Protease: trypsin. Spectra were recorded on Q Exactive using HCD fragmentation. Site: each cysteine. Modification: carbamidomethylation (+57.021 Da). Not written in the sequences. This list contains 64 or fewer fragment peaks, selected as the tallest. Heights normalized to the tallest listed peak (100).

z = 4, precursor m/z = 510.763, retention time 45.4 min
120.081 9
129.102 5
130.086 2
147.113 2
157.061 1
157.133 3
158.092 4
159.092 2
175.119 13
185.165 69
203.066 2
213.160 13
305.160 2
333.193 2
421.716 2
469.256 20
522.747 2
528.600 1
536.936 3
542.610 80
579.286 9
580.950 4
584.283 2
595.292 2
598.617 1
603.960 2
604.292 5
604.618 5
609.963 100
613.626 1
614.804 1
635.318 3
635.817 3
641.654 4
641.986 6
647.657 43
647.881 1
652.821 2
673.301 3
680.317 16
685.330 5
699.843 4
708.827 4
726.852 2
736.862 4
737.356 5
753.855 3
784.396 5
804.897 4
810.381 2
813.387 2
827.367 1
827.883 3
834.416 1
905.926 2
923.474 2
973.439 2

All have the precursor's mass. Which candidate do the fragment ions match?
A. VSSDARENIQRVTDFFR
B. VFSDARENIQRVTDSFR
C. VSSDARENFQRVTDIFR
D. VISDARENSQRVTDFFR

The answer is D. Count of matched b and y ions: 6 for A, 2 for B, 2 for C and 12 for D.

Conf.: 99%
Peak annotations:
ion	m/z
Imm-F	120.081
y1-NH3	158.092
y1	175.119
a2	185.165
internal SD	203.066
b2	213.160
y2-NH3	305.160
y3	469.256
y13 3+	542.610
y14 3+	580.950
y4	584.283
y15 3+	609.963
y10 2+	635.318
y10 2+ isotope	635.817
y16 3+	647.657
y5	685.330
y11 2+	699.843
y6	784.396
y13-NH3 2+	804.897
y15-NH3 2+	905.926
y7-NH3	923.474